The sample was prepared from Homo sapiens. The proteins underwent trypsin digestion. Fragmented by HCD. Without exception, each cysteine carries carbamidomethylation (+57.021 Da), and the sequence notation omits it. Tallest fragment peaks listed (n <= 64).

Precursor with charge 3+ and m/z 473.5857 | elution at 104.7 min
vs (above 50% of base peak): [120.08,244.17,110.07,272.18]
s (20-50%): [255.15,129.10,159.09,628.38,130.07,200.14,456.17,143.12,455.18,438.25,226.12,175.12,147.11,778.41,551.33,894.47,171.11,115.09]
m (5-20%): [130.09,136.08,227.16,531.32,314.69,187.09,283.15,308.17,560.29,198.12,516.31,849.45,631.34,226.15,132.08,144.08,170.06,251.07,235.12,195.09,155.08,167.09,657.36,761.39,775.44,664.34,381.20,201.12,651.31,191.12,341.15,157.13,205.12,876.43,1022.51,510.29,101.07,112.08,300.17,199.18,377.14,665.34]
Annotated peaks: {"y_1": 147.11, "y_2": 244.17, "y_3++": 191.12, "y_4": 438.25, "y_5": 551.33, "y_8": 894.47, "y_10++": 560.29, "b_2": 300.17, "y_1-H2O": 129.10, "y_1-NH3": 130.09, "y_2-H2O": 226.15, "a_2": 272.18, "internal LGH": 308.17, "internal PQN(+0.98)": 341.15, "internal PQN(+0.98)D": 456.17, "Q immonium": 101.07, "H immonium": 110.07, "W immonium": 159.09}
Peptide matches:
* WLPQN(+0.98)DLLGHPK (prob. 65%)
* WIPQN(+0.98)DLLGHPK (prob. 35%)
The I/L forms fit the peaks equally well.
Measured neutral mass: 1417.735 Da